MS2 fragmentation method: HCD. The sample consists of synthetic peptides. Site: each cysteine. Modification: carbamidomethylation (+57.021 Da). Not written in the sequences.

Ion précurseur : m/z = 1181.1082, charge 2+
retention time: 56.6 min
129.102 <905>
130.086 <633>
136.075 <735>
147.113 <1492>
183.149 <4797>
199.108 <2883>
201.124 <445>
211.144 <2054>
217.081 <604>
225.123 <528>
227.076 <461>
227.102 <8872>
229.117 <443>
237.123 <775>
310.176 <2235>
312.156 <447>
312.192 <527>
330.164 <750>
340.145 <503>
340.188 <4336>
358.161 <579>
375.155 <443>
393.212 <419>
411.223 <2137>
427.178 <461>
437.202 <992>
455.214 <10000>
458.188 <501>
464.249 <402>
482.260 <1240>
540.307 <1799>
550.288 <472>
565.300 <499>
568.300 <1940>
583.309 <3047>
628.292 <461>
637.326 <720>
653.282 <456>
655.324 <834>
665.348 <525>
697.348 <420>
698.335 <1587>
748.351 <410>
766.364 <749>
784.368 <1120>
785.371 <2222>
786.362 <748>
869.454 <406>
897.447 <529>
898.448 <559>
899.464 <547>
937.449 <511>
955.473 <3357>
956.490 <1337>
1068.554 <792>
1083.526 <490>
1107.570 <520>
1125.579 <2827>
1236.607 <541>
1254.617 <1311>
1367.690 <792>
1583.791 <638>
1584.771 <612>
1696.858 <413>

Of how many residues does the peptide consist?
Peptide length = 22 residues.

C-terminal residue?
Lysine (K).

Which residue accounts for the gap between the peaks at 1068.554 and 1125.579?
For a gap of 57.025, the match is glycine (G), with residue mass 57.021.

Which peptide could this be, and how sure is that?
PIPELDLSELEGLGLSDTATYK
Posterior probability: 0.95
Other possibilities: n/a

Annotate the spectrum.
* 129.102 = y1-H2O
* 130.086 = y1-NH3
* 136.075 = immonium Y
* 147.113 = y1
* 183.149 = a2
* 199.108 = internal PE-CO
* 201.124 = internal LS
* 211.144 = b2
* 217.081 = internal SE
* 227.102 = internal PE
* 229.117 = internal LD
* 310.176 = y2
* 312.156 = internal LSE-H2O
* 330.164 = internal LSE
* 340.188 = internal IPE
* 358.161 = internal ELD
* 393.212 = y3-H2O
* 411.223 = y3
* 437.202 = internal TATY
* 455.214 = internal PELD
* 464.249 = y4-H2O
* 482.260 = y4
* 565.300 = y5-H2O
* 568.300 = internal PELDL
* 583.309 = y5
* 655.324 = internal PELDLS
* 665.348 = b6
* 698.335 = y6
* 785.371 = y7
* 897.447 = y17-H2O++
* 898.448 = y8
* 937.449 = y9-H2O
* 955.473 = y9
* 1068.554 = y10
* 1107.570 = y11-H2O
* 1125.579 = y11
* 1236.607 = y12-H2O
* 1254.617 = y12
* 1367.690 = y13
* 1583.791 = y15
* 1696.858 = y16

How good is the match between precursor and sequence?
We calculate m/z 1181.1072, so the error is +0.8 ppm.

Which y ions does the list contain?
y1, y2, y3, y4, y5, y6, y7, y8, y9, y10, y11, y12, y13, y15 and y16.

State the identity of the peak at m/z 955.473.
m/z 955.473 is labelled y9, which refers to the last 9 residues (GLSDTATYK), charge 1+.